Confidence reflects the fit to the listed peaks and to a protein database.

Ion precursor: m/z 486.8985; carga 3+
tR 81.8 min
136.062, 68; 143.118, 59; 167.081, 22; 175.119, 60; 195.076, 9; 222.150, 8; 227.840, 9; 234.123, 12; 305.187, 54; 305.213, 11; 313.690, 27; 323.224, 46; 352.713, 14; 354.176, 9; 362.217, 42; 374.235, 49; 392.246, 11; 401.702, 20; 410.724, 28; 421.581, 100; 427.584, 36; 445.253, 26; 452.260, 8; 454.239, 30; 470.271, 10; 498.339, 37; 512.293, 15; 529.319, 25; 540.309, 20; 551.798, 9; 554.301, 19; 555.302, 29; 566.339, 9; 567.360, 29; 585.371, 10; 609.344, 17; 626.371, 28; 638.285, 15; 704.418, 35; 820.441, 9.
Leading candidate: [TMTpro]-S[Phospho]PS[Phospho]PPPTRR, 0.99
Monoisotopic mass: 1457.6754 Da; Backbone bonds with an ion: 4 of 8; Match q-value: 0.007; Protein's organism: Homo sapiens
Peak identities:
- y1, 175.12
- tag ion, 305.21
- y5^2, 313.69
- y6^2, 362.22
- y8-H3PO4^2, 445.25
- internal PPTR, 452.26
- precursor-H3PO4^3, 454.24
- y4-NH3, 512.29
- y4, 529.32
- y5-NH3, 609.34
- y5, 626.37
- b3-H3PO4, 638.29

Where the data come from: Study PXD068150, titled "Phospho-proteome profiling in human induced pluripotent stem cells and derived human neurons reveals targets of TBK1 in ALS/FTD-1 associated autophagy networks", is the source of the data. Source species: Homo sapiens. Experimental condition: method: TMTpro 18-plex, Orbitrap HCD MS2. For digestion, trypsin was used. Fragmentation technique: HCD.